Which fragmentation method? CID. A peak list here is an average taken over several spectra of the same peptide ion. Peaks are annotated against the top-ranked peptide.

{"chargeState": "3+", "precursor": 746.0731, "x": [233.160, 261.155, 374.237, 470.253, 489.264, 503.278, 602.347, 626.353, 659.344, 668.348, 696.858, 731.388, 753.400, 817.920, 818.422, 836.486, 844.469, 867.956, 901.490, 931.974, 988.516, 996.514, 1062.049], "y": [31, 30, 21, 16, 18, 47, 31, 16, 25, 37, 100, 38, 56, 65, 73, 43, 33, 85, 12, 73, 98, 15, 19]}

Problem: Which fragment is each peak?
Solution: 233.16 is a2, 261.16 is b2, 374.24 is b3, 470.25 is y4, 489.26 is internal-FLEV, 503.28 is b4, 602.35 is b5, 626.35 is y5, 659.34 is y11-18^2, 668.35 is y11^2, 696.86 is y12^2, 731.39 is b6, 753.40 is y13^2, 817.92 is y14^2, 818.42 is y14^2+i, 836.49 is y7, 844.47 is b7, 901.49 is b8, 931.97 is y16^2, 988.52 is y17^2, 996.51 is y8, 1062.05 is y18^2

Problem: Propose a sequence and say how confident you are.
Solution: LFLEVELGPELC(+57.02)PIRPPEK [firm, 99%]

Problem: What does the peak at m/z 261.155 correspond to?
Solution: Peak at m/z 261.155, assigned b2: the first 2 residues (LF), charge 1+.

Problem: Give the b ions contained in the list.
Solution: b2, b3, b4, b5, b6, b7 and b8.

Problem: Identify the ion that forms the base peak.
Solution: m/z 696.858 is labelled y12^2, which refers to the last 12 residues (GPELCPIRPPEK), charge 2+.